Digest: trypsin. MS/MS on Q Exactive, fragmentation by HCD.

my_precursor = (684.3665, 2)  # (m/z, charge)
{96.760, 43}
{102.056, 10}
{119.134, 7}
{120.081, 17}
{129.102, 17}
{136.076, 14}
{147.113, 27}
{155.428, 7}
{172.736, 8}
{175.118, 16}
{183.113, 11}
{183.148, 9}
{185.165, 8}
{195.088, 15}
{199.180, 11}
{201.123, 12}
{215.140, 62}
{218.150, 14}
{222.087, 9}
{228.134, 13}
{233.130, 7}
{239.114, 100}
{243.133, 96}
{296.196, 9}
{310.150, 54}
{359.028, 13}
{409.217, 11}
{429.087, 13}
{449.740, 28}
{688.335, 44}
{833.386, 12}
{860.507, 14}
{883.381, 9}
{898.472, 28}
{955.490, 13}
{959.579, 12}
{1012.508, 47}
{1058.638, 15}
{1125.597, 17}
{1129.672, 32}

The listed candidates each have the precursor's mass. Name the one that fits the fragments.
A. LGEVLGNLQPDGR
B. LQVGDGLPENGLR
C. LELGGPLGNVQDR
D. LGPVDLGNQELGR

C: LELGGPLGNVQDR.

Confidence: 0.99
Peak labels: y1 175.118, y6 688.335, y8 898.472, y8²⁺ 449.740, y9 955.490, y10 1012.508, y11 1125.597, b2 243.133, a2 215.140, internal LGG 228.134, immonium E 102.056
Likely co-fragmented peptide: THAVVSDLTLLAK [z=2] - y1 147.113, y2 218.150, b2 239.114, b3 310.150, b4 409.217, y8 860.507, y9 959.579, y10 1058.638, y11 1129.672